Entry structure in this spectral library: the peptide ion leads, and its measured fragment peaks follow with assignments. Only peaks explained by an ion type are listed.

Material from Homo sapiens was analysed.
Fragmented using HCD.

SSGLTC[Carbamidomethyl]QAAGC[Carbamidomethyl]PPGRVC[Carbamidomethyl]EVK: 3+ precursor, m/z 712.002
102.055:0.14 (E immonium) / 129.066:0.06 (AG internal) / 129.102:0.22 (y1-H2O)
130.087:0.15 (y1-NH3) / 133.043:0.07 (C(cam) immonium) / 147.076:0.11 (a2)
147.113:0.32 (y1) / 157.061:0.08 (b2-H2O) / 175.071:0.16 (b2)
214.083:0.46 (b3-H2O) / 232.093:0.44 (b3) / 246.182:0.23 (y2)
262.085:0.08 (TC[Carbamidomethyl] internal) / 289.097:0.17 (C[Carbamidomethyl]Q internal) / 317.182:0.34 (a4)
327.169:0.05 (b4-H2O) / 345.177:0.15 (b4) / 360.132:0.13 (C[Carbamidomethyl]QA internal)
428.213:0.15 (b5-H2O) / 446.224:0.06 (b5) / 521.280:0.28 (y9 2+)
588.245:0.06 (b6-H2O) / 629.805:0.28 (y11 2+) / 665.323:0.47 (y12 2+)
700.842:0.72 (y13 2+) / 705.992:0.15 (parent-H2O 3+) / 755.858:0.06 (y14-H2O 2+)
756.360:0.35 (y14-NH3 2+) / 764.868:0.54 (y14 2+) / 836.372:0.07 (y15-NH3 2+)
844.889:0.61 (y15 2+) / 895.415:1.00 (y16 2+) / 944.494:0.06 (y8)
980.456:0.15 (y18 2+) / 1041.549:0.49 (y9) / 1258.614:0.05 (y11)
P(correct): 99%